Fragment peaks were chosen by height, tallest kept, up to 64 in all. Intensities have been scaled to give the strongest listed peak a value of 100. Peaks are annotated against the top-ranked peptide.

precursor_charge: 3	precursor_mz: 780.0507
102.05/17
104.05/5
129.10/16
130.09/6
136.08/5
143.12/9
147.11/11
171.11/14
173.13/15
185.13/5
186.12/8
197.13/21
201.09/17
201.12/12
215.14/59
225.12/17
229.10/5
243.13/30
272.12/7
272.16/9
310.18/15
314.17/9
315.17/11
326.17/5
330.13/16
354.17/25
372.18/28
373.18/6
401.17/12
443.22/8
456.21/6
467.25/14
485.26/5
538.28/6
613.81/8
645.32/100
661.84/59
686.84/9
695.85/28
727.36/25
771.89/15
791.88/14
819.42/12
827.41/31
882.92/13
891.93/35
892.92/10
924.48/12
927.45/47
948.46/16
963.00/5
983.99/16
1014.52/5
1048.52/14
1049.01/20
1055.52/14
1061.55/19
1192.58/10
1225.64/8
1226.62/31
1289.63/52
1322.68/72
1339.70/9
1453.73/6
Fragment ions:
| m/z | ion |
|---|---|
| 147.11 | y1 |
| 310.18 | y2 |
| 924.48 | y7 |
| 1055.52 | y8 |
| 1322.68 | y11 |
| 661.84 | y11 2+ |
| 1453.73 | y12 |
| 727.36 | y12 2+ |
| 791.88 | y13 2+ |
| 827.41 | y14 2+ |
| 891.93 | y15 2+ |
| 927.45 | y16 2+ |
| 983.99 | y17 2+ |
| 1048.52 | y18 2+ |
| 243.13 | b2 |
| 372.18 | b3 |
| 485.26 | b4 |
| 129.10 | y1-H2O |
| 130.09 | y1-NH3 |
| 882.92 | y15-H2O 2+ |
| 225.12 | b2-H2O |
| 354.17 | b3-H2O |
| 467.25 | b4-H2O |
| 538.28 | b5-H2O |
| 102.05 | a1 |
| 215.14 | a2 |
| 173.13 | internal SL-CO |
| 185.13 | internal LA |
| 201.09 | internal AE |
| 201.12 | internal SL |
| 229.10 | internal MP |
| 272.12 | internal AEA |
| 314.17 | internal ELA |
| 330.13 | internal EAE |
| 401.17 | internal AEAE |
| 104.05 | imm M |
| 136.08 | imm Y |
Ranked matches:
* EIELAEAEMPGLMSLREEYK | 0.99
Modified residues: none | Calculated monoisotopic mass: 2337.1232 Da | Matched intensity: 61% | Backbone bonds with an ion: 12 of 19 | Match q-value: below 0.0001 | Protein match: Adenosylhomocysteinase (ahcY, F0RE81) | Location: 25-44 | Protein's organism: Cellulophaga lytica | Neutral mass: 2337.130 Da
Probably co-isolated: GLTPMLEWWDGKK, charge 2, m/z 780.90; its peaks: b2 171.11, b3 272.16, y6 819.42, y7 948.46, y8 1061.55, y9 1192.58, y10 1289.63

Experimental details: Species listed for the study: Cellulophaga lytica and Pseudosulfitobacter pseudonitzschiae. The sample: material: cells from agar colonies; medium: RMAR agar (1.2% agar). Proteolytic enzyme: trypsin. Instrument: Orbitrap Exploris 480, HCD.